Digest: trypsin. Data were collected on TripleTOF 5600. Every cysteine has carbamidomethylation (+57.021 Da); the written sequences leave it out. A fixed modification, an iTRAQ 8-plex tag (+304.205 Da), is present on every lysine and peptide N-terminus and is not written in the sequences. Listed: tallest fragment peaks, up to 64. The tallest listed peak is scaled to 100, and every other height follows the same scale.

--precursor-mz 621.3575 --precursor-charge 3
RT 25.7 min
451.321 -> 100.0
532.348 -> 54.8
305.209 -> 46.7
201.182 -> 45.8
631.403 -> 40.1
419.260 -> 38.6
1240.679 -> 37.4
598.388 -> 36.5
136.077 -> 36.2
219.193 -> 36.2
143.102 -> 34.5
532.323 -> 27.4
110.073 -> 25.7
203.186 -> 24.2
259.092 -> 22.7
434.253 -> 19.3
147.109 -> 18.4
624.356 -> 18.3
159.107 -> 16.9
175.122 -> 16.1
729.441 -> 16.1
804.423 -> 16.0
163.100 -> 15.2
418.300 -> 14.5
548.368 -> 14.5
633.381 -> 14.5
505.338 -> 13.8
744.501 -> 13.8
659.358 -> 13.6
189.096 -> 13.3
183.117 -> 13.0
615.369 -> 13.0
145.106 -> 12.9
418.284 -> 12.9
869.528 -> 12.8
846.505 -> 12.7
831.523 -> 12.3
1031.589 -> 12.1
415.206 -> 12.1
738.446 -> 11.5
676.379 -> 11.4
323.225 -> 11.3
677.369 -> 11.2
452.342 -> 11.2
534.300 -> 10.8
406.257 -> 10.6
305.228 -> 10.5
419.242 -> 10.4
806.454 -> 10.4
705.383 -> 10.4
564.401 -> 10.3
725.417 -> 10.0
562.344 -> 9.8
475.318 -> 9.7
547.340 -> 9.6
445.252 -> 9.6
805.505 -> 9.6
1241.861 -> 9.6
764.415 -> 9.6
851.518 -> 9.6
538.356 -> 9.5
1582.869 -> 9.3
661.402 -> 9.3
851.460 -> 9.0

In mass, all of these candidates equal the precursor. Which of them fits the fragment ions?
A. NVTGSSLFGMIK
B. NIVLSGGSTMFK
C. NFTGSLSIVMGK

Candidate B: NIVLSGGSTMFK. b and y ions matched in the spectrum: 3 for A, 8 for B and 4 for C.

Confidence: 0.99
Annotation:
- 451.321: y1
- 598.388: y2
- 729.441: y3
- 419.260: b1
- 532.348: b2
- 631.403: b3
- 744.501: b4
- 831.523: b5
- 615.369: prec-H2O^3